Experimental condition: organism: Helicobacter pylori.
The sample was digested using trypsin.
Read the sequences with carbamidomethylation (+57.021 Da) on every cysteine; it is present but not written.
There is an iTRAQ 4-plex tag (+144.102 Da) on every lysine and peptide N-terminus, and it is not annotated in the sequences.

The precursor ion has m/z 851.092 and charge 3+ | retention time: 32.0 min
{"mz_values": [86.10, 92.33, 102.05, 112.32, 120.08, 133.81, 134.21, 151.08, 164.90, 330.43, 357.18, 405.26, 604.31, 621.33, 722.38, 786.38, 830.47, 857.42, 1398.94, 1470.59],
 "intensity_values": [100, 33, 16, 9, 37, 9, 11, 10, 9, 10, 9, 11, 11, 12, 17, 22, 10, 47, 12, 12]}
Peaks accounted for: 405.26 = y2, 621.33 = y4, 722.38 = y5, 786.38 = b6, 857.42 = b7, 86.10 = imm L/I, 102.05 = imm E
Interpretation: NNNIDAAIENIENM(+15.99)LTSENK
Confidence: probable, 90%
Modifications: oxidation on M14
Elemental formula: C99[13C]6H175N29[15N]2O40S
Theoretical neutral mass: 2550.2475 Da
Explained intensity: 55%
Bond coverage: 5 of 19